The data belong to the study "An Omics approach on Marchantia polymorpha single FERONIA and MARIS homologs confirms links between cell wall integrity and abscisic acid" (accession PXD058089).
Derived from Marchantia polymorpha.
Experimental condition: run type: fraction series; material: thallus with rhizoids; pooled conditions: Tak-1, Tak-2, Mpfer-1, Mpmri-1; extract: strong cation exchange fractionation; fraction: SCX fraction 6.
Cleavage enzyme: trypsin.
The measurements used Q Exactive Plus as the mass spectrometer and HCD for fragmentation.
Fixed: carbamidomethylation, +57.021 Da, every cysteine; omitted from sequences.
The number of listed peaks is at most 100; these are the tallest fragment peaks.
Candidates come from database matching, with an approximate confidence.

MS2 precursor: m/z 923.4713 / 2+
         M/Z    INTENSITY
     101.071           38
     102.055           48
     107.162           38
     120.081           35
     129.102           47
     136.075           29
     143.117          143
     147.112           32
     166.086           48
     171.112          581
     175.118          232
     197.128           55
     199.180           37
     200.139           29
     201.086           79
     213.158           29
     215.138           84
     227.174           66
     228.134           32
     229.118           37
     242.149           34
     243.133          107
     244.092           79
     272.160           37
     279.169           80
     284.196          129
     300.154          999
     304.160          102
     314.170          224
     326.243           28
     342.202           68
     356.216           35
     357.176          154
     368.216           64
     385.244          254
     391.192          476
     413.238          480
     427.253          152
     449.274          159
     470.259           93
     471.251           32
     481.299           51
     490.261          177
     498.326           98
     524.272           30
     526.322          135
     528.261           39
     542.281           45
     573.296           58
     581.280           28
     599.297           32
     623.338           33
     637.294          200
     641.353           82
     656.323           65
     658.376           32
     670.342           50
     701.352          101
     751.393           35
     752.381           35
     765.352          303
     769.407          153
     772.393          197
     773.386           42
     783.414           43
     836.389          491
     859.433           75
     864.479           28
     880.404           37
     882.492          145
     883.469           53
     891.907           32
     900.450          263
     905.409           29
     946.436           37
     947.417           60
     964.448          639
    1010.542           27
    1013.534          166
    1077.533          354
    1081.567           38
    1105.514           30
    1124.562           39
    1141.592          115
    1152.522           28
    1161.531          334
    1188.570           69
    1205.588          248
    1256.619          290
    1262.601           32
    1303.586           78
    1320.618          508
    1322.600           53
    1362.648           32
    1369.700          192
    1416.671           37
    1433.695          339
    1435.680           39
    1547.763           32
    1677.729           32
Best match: VAEILDQLQAQM[Oxidation]VSER
ID confidence: 99%
Not ruled out: nothing close
Mass error: -1.2 ppm | Backbone bonds with an ion: 14 of 15 | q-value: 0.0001 | Protein match: SH3 domain-containing protein (Mp_7g18190, A0AAF6C106) | Protein's organism: Marchantia polymorpha | Neutral mass: 1844.928 Da | Order not fixed by the main ion series: V1-A2
Fragment annotation:
y1: 175.12
y2: 304.16
y3: 391.19
y4: 490.26
y5: 637.29
y6: 765.35
y7: 836.39
y8: 964.45
y9: 1077.53
y10: 1205.59
y11: 1320.62
y12: 1433.70
b2: 171.11
b3: 300.15
b4: 413.24
b5: 526.32
b6: 641.35
b7: 769.41
b8: 882.49
b9: 1010.54
y5-64: 573.30
y6-64: 701.35
y7-64: 772.39
y8-64: 900.45
y8-18: 946.44
y8-17: 947.42
y9-64: 1013.53
y10-64: 1141.59
y10-17: 1188.57
y11-64: 1256.62
y11-17: 1303.59
y12-64: 1369.70
y12-17: 1416.67
b6-18: 623.34
b7-18: 751.39
b7-17: 752.38
b8-18: 864.48
a2: 143.12
a3: 272.16
a4: 385.24
a5: 498.33
int. IL-28: 199.18
int. AE: 201.09
int. EI-28: 215.14
int. IL: 227.17
int. LD: 229.12
int. QL: 242.15
int. EI: 243.13
int. DQ: 244.09
int. AEI: 314.17
int. ILD: 342.20
int. EIL: 356.22
int. LDQ: 357.18
int. AEIL: 427.25
int. ILDQ: 470.26
Q immonium: 101.07
E immonium: 102.06